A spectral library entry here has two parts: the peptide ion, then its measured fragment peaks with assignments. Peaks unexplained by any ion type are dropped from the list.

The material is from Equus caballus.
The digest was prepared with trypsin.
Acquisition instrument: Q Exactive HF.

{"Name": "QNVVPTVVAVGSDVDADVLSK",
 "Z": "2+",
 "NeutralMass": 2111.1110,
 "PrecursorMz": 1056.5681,
 "mzs": [171.114,181.098,186.124,199.108,214.119,216.135,225.099,226.083,234.146,243.110,270.182,280.166,298.177,313.188,314.184,324.168,325.152,342.178,347.230,359.157,369.251,397.246,401.169,413.251,423.237,424.216,441.247,446.299,468.283,561.326,567.352,632.364,747.391,846.458,961.483,1048.515,1105.542,1204.610,1275.645,1374.713,1473.771,1654.868,1671.884],
 "intensities": [4,9,4,8,4,4,25,23,11,73,4,18,15,3,8,38,40,100,8,4,9,13,4,4,16,7,15,10,17,6,11,13,11,10,4,5,24,9,12,11,3,3,31],
 "ion": ["internal VA","internal PT-H2O","internal NV-CO","internal PT","internal NV","y(2)-H2O","b(2)-H2O","b(2)-NH3","y(2)","b(2)","internal VVA","internal VPT-H2O","internal VPT","internal NVV","a(3)","b(3)-H2O","b(3)-NH3","b(3)","y(3)","internal VGSD","internal VVAV","internal VVPT","internal DVDA","a(4)","b(4)-H2O","b(4)-NH3","b(4)","y(4)","internal PTVVA","y(5)","internal PTVVAV","y(6)","y(7)","y(8)","y(9)","y(10)","y(11)","y(12)","y(13)","y(14)","y(15)","y(17)-NH3","y(17)"]}
Assignment confidence: 99%